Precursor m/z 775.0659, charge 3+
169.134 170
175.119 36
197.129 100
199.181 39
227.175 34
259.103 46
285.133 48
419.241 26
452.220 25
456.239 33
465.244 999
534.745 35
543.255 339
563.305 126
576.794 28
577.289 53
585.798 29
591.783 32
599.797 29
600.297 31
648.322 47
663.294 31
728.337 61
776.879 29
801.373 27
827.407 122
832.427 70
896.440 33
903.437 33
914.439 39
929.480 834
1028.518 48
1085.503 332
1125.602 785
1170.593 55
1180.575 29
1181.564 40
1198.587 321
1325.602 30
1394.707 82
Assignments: y1 +R (175.119), y8 (832.427), y9 +P (929.480), y9^2 (465.244), y11 +PV (1125.602), y11^2 (563.305), b2 +FH (285.133), b6 (728.337), b7 +V (827.407), b8 +S (914.439), b10 +NG (1085.503), b10^2 (543.255), b11 +L (1198.587), b11^2 (599.797), b12^2 +P (648.322), b13 +V (1394.707), y9-18^2 (456.239), b10-17^2 (534.745), b11-18 (1180.575), b11-17 (1181.564), a11 (1170.593), internal PV-28 (169.134), internal PV (197.129), internal SNG (259.103), b11^2+i (600.297)
Candidate sequences:
- FHLDSQVSNGLPVPGSQQSAVR: 90%
Formula: C100H159N31O33 | Calculated monoisotopic mass: 2322.1717 Da | Precursor mass error: +1.8 ppm | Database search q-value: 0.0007 | Neutral mass: 2322.176 Da | Stretches of unproven order: F1-H2, L3-Q6, N9-G10, G15-V21

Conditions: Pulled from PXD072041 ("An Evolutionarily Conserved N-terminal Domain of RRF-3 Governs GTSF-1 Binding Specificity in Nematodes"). Species in the dataset: Caenorhabditis briggsae and Pristionchus pacificus. Gravid adult lysate immunoprecipitation; short SDS-PAGE run, in-gel trypsin digestion, StageTip desalting; nano-LC C18 94 min gradient on Q Exactive Plus, top 10 data-dependent acquisition, label-free quantification with MaxQuant. The sample: material: whole animals (gravid adults); genotype: wild type; treatment: IgG control (rabbit IgG); time: adult; extract: immunoprecipitation. Enzyme used for proteolysis: trypsin. Tandem mass spectra were obtained on Q Exactive Plus by means of HCD fragmentation.